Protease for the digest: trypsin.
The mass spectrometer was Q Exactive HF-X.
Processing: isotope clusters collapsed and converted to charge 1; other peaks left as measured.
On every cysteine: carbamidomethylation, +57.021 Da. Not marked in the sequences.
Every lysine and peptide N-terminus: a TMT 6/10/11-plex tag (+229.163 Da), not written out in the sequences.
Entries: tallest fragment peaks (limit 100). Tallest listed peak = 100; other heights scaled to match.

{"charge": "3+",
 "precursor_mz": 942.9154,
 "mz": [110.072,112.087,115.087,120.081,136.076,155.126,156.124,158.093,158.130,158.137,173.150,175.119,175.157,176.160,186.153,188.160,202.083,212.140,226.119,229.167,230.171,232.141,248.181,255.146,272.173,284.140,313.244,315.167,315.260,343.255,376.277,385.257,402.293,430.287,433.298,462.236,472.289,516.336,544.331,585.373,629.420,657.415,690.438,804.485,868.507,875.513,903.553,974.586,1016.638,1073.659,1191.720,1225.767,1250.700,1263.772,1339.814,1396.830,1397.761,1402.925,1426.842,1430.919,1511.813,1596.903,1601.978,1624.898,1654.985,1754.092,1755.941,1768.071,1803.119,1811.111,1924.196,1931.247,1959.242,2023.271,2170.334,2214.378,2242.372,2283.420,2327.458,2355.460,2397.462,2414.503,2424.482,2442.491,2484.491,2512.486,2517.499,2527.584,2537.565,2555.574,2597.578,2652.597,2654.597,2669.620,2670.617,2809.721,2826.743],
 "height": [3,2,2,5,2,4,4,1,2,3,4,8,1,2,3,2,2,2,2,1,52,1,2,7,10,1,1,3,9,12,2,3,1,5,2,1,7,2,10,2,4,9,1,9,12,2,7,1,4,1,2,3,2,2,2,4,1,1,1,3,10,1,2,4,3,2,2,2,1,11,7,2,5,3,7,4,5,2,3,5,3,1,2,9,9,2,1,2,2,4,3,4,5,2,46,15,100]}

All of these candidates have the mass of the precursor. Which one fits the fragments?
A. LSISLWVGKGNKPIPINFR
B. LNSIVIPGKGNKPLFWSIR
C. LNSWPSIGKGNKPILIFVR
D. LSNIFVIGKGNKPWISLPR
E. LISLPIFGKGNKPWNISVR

D, peptide LSNIFVIGKGNKPWISLPR.

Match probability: 0.99
Explained peaks: 112.087 -> immonium R-NH3; 120.081 -> immonium F; 158.093 -> y1-NH3; 175.119 -> y1; 230.171 -> cleaved tag; 255.146 -> y2-NH3; 272.173 -> y2; 315.167 -> int(SNI); 315.260 -> a1; 343.255 -> b1; 385.257 -> y3; 402.293 -> a2; 430.287 -> b2; 462.236 -> int(SNIF); 472.289 -> y4; 516.336 -> a3; 544.331 -> b3; 585.373 -> y5; 629.420 -> a4; 657.415 -> b4; 804.485 -> b5; 868.507 -> y7; 903.553 -> b6; 1016.638 -> b7; 1073.659 -> b8; 1225.767 -> y8; 1339.814 -> y9; 1396.830 -> y10; 1402.925 -> a9; 1430.919 -> b9; 1601.978 -> b11; 1754.092 -> y11; 1811.111 -> y12; 1924.196 -> y13; 1931.247 -> a12; 1959.242 -> b12; 2023.271 -> y14; 2170.334 -> y15; 2214.378 -> a14; 2242.372 -> b14; 2283.420 -> y16; 2327.458 -> a15; 2355.460 -> b15; 2397.462 -> y17; 2414.503 -> a16; 2424.482 -> b16-H2O; 2442.491 -> b16; 2484.491 -> y18; 2527.584 -> a17; 2537.565 -> b17-H2O; 2555.574 -> b17; 2826.743 -> parent